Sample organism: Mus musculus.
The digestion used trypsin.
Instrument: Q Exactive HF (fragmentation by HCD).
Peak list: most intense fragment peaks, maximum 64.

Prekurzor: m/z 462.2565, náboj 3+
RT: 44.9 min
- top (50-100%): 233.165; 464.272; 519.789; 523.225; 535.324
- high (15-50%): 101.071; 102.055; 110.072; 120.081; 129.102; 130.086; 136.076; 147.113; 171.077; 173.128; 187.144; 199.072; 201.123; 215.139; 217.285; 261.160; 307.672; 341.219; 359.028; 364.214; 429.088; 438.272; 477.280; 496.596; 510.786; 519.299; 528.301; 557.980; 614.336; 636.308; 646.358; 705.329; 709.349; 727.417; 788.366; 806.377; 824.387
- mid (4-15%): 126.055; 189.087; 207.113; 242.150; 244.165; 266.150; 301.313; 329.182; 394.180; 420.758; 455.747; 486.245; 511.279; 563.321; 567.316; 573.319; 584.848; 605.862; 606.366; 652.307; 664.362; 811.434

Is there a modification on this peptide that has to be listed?
No, none to report.

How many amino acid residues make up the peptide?
12 amino acid residues.

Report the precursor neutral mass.
1383.748 Da, i.e. (m/z − 1.00728) × 3.

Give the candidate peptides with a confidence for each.
- ESLQSLLHSSRK: 0.99

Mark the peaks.
imm Q = 101.071, a1 = 102.055, imm H = 110.072, y1-H2O = 129.102, y1-NH3 = 130.086, y1 = 147.113, a2 = 189.087, b2-H2O = 199.072, y5++ = 307.672, internal SLQ = 329.182, y6++ = 364.214, y7++ = 420.758, y8++ = 464.272, y4 = 477.280, y9-H2O++ = 519.299, y9-NH3++ = 519.789, y9++ = 528.301, y10++ = 584.848, y5 = 614.336, y6 = 727.417

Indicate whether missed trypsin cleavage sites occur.
Yes, 1; the enzyme did not cut after R11.

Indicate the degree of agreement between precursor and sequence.
With a calculated m/z of 462.2563, the error comes to +0.5 ppm.